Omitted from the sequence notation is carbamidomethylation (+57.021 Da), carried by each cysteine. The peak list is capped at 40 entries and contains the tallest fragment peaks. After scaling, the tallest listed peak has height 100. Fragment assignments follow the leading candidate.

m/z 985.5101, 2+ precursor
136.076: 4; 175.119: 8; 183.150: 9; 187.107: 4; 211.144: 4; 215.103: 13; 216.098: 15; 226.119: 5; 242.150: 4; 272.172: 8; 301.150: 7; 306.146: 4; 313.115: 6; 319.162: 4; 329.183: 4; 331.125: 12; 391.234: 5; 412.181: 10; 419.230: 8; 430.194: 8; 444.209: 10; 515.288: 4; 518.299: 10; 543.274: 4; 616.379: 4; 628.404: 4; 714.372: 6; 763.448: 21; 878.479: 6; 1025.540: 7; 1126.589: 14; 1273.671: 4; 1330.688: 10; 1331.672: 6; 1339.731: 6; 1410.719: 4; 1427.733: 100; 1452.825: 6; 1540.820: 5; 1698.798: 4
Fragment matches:
m/z 1427.733: y13
m/z 763.448: y7
m/z 216.098: internal SQ
m/z 1126.589: y10
m/z 215.103: b2
m/z 331.125: internal DSQ
m/z 412.181: b4-H2O
m/z 1330.688: y12
m/z 444.209: internal DSQL
m/z 183.150: internal LP-CO
m/z 430.194: b4
m/z 175.119: y1
m/z 1025.540: y9
m/z 313.115: internal DSQ-H2O
m/z 878.479: y8
m/z 714.372: y13++
m/z 1540.820: y14
m/z 1410.719: y13-NH3
m/z 187.107: a2
m/z 329.183: internal SQL
m/z 1273.671: y11
m/z 543.274: b5
m/z 211.144: internal LP
m/z 306.146: internal GFT
m/z 616.379: y6
m/z 242.150: internal QL
Suggested sequence: VDSQLPGFTFDFASGLLR
Assignment confidence: probable, 90%
Modifications: none
Theoretical neutral mass: 1968.9945 Da
Bonds covered: 11 of 17
Protein: Programmed cell death protein 10 dimerisation domain-containing protein (DPMN_132282, A0A9D4FRA2)
Location: 45-62
Precursor neutral mass: 1969.006 Da
Order not shown by the fragments: V1-D2, S3-Q4, A13-L17

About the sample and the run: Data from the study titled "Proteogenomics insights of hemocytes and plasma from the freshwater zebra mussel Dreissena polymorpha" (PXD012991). Sample: Dreissena polymorpha. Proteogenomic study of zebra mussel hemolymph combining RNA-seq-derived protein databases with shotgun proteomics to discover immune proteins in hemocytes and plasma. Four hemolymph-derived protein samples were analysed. The protease used was trypsin. The mass spectrometer was Q Exactive.